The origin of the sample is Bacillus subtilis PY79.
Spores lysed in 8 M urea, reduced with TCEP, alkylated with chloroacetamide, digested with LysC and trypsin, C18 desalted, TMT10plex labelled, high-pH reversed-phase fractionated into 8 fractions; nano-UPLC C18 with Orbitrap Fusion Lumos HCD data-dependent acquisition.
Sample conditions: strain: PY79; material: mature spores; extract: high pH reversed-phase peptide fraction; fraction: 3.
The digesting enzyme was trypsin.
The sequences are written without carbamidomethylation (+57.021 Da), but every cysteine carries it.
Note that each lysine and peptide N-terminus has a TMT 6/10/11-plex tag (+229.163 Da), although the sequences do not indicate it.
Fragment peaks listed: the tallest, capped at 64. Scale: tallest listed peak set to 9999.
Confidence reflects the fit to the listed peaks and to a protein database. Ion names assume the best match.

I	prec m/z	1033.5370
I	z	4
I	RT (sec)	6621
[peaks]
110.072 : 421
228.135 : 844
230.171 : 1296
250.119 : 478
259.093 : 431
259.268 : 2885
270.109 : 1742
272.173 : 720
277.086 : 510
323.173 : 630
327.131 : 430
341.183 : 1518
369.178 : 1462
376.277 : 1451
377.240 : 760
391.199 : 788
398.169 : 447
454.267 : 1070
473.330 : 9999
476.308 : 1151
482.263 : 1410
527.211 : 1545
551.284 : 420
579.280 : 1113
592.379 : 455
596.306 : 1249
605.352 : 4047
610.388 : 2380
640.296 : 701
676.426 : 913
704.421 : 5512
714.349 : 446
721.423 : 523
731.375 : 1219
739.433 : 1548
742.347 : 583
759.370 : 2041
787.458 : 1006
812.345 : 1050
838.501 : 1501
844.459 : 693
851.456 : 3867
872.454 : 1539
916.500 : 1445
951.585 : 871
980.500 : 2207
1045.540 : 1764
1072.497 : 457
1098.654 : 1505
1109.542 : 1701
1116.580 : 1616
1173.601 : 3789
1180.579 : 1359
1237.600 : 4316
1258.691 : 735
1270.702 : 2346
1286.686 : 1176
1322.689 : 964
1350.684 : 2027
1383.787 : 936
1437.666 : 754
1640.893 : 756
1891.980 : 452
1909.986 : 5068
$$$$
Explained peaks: 376.277 -> y1, 473.330 -> y2, 610.388 -> y3, 739.433 -> y4, 838.501 -> y5, 951.585 -> y6, 1098.654 -> y7, 1270.702 -> y9, 1383.787 -> y10, 1640.893 -> y13, 1909.986 -> y16, 377.240 -> b1, 476.308 -> b2, 605.352 -> b3, 704.421 -> b4, 851.456 -> b5, 980.500 -> b6, 1109.542 -> b7, 1180.579 -> b8, 1237.600 -> b9, 1350.684 -> b10, 592.379 -> y3-H2O, 721.423 -> y4-H2O, 1891.980 -> y16-H2O, 787.458 -> b5-CH4SO, 916.500 -> b6-CH4SO, 1045.540 -> b7-CH4SO, 1116.580 -> b8-CH4SO, 1173.601 -> b9-CH4SO, 1286.686 -> b10-CH4SO, 676.426 -> a4, 1322.689 -> a10, 228.135 -> int(LN), 259.093 -> int(EE), 270.109 -> int(PGD), 277.086 -> int(M(+15.99)E), 327.131 -> int(PGDG), 391.199 -> int(LNY), 398.169 -> int(PGDGA), 527.211 -> int(PGDGAE), 110.072 -> imm. H, 230.171 -> cleaved tag
Peptide call: FVEVM(+15.99)EEAGLPNGVLNYIPGDGAEIGDFLVEHPK with an M+1 precursor 0.70; else FVEVM(+15.99)EEAGLPN(+0.98)GVLNYIPGDGAEIGDFLVEHPK 0.20
The 1 Da shift has two readings: isotope or deamidation.
Protein: 1-pyrroline-5-carboxylate dehydrogenase (rocA, P39634)
Position in protein: 217-250